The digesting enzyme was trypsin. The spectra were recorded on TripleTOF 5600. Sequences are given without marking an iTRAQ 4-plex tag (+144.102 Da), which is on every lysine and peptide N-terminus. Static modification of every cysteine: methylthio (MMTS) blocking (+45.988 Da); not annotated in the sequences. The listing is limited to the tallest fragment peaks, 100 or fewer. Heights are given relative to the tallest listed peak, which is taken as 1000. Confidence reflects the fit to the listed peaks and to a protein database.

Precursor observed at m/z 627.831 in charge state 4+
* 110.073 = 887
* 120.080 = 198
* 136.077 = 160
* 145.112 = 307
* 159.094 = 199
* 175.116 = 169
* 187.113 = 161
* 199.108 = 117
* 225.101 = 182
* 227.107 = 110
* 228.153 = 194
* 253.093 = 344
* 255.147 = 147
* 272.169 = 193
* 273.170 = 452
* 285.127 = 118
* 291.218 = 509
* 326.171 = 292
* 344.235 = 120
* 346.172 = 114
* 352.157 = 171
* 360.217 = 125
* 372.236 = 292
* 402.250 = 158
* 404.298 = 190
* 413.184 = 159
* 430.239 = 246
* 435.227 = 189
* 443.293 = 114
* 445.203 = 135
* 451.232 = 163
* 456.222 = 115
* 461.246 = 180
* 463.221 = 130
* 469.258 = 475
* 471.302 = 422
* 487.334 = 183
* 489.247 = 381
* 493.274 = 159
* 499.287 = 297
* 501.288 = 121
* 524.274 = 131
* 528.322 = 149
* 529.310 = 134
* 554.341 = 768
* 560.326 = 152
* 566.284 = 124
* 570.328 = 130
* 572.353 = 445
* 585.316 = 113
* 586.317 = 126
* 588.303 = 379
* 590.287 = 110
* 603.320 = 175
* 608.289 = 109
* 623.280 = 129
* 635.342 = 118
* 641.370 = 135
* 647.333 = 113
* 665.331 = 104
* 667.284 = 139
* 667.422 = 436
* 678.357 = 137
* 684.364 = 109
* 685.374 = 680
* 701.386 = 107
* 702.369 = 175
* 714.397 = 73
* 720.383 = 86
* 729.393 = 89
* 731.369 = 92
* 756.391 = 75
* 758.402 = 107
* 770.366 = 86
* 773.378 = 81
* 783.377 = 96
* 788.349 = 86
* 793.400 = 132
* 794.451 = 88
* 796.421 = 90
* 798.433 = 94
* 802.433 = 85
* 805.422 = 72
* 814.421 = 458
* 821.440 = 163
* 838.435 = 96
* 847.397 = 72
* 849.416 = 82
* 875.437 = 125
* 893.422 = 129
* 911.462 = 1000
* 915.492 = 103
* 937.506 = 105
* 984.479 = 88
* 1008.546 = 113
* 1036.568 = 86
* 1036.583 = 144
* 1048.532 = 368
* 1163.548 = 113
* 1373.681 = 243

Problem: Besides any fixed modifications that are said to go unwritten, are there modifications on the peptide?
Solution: None.

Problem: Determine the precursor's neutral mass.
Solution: 2507.295 Da; that is (m/z − 1.00728) times 4.

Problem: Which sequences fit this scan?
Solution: QVVTIHDVVPIDHPEWLNPR - firm

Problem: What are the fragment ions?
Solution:
* 175.12 = y1
* 272.17 = y2
* 499.29 = y4
* 685.37 = y5
* 814.42 = y6
* 911.46 = y7
* 1048.53 = y8
* 1163.55 = y9
* 1373.68 = y11
* 273.17 = b1
* 372.24 = b2
* 471.30 = b3
* 572.35 = b4
* 937.51 = b7
* 469.26 = b7++
* 1036.58 = b8
* 255.15 = y2-NH3
* 796.42 = y6-H2O
* 678.36 = y11-H2O++
* 554.34 = b4-H2O
* 667.42 = b5-H2O
* 344.24 = a2
* 253.09 = HD internal
* 326.17 = PID internal
* 352.16 = HDV internal
* 110.07 = Imm-H
* 159.09 = Imm-W